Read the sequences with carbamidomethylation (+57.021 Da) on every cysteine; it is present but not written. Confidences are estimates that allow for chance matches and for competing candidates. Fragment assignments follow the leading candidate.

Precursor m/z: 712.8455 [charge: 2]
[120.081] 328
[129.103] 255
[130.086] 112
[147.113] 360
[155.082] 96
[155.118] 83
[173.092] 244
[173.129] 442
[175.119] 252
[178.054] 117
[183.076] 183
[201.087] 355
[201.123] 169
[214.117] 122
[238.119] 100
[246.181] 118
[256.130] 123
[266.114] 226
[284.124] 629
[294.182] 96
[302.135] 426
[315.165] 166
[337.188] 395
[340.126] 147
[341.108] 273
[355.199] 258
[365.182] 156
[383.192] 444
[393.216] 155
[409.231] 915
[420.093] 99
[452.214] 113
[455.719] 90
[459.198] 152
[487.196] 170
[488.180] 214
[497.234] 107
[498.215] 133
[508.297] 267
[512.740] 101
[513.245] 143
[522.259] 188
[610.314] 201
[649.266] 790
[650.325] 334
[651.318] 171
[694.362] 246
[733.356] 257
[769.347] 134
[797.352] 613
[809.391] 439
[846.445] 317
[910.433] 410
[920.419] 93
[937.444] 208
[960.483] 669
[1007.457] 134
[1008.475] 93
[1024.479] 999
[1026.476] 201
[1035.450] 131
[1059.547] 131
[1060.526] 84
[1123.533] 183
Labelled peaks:
ion	m/z
y1 +K	147.113
y2 +V	246.181
y3 +M[+15.9949]	393.216
y4 +E	522.259
y5 +Q	650.325
y6 +M[+15.9949]	797.352
y7 +L	910.433
y7(2+)	455.719
y8 +N	1024.479
y8(2+)	512.740
b2 +EA	201.087
b3 +T	302.135
y1-H2O	129.103
y1-NH3	130.086
y6-CH4SO	733.356
y8-CH4SO	960.483
y8-NH3	1007.457
y9-CH4SO	1059.547
b2-H2O	183.076
b3-H2O	284.124
b4-H2O	383.192
b5-H2O	497.234
b5-NH3	498.215
b6-H2O	610.314
a2	173.092
int(TVN)	315.165
ID: EATVNLM[+15.9949]QEM[+15.9949]VK
P(correct): 0.99
PTMs: oxidation on M7 and oxidation on M10; Molecular formula: C58H101N15O22S2; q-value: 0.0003; Protein: Antiviral helicase SKI2 (SKI2, P35207); Location: 880-891; Taxon: Saccharomyces cerevisiae; Measured neutral mass: 1423.676 Da; Residues the ladder does not order: E1-A2

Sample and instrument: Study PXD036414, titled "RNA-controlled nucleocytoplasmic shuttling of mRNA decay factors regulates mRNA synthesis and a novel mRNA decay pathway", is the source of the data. The sample comes from Saccharomyces cerevisiae. Sample details: treatment: anti-FLAG pull-down (bait Xrn1-FLAG); extract: SDS-PAGE in-gel tryptic digest. Peptides were produced with trypsin as the protease. Instrument = Q Exactive; fragmentation = HCD.